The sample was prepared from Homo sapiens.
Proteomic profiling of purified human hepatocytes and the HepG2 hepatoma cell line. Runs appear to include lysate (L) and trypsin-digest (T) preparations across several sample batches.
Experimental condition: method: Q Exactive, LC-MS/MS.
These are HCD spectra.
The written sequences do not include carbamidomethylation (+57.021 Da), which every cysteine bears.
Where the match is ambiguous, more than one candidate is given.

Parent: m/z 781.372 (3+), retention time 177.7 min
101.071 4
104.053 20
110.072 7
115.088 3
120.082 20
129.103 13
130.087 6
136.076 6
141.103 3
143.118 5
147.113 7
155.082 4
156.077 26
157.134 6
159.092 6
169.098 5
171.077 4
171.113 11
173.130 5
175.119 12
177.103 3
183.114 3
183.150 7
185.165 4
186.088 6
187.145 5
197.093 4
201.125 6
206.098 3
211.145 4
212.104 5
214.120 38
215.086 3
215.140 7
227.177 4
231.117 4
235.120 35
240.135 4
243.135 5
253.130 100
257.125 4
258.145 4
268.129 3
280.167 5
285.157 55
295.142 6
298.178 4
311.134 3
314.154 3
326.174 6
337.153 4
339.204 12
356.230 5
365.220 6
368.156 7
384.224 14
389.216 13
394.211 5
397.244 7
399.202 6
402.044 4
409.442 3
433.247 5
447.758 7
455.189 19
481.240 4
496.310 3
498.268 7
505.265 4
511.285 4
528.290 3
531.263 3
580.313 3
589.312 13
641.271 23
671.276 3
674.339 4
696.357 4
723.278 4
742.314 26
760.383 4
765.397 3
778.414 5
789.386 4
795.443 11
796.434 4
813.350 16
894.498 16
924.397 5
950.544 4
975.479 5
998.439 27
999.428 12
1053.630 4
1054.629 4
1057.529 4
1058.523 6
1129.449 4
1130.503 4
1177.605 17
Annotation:
y1: 156.077
y2: 253.130
y3: 368.156
y4: 455.189
y5: 641.271
y6: 742.314
y7: 813.350
y9: 998.439
b2: 214.120
b3: 285.157
b4: 384.224
b5: 498.268
b7: 696.357
b8: 795.443
b9: 894.498
y2-18: 235.120
y8-17: 924.397
b2-17: 197.093
b3-17: 268.129
b5-17: 481.240
b8-17: 778.414
a4: 356.230
int. AV-28: 143.118
int. AV: 171.113
int. TV-28: 173.130
int. TV-18: 183.114
int. NA: 186.088
int. TV: 201.125
int. NP: 212.104
int. VM: 231.117
int. GQA: 257.125
int. PTV-18: 280.167
int. PTV: 298.178
int. PTVV: 397.244
int. NAVN: 399.202
imm(Q): 101.071
imm(M): 104.053
imm(H): 110.072
imm(W): 159.092
Top hit: VNAVNPTVVMTSMGQATWSDPH, probability 0.99
Modified residues: none
Chemical formula: C100H156N28O33S2
Explained intensity: 62%
Cleavages seen: 15 of 21
From protein: L-xylulose reductase (DCXR, Q7Z4W1)
Residues: 174-195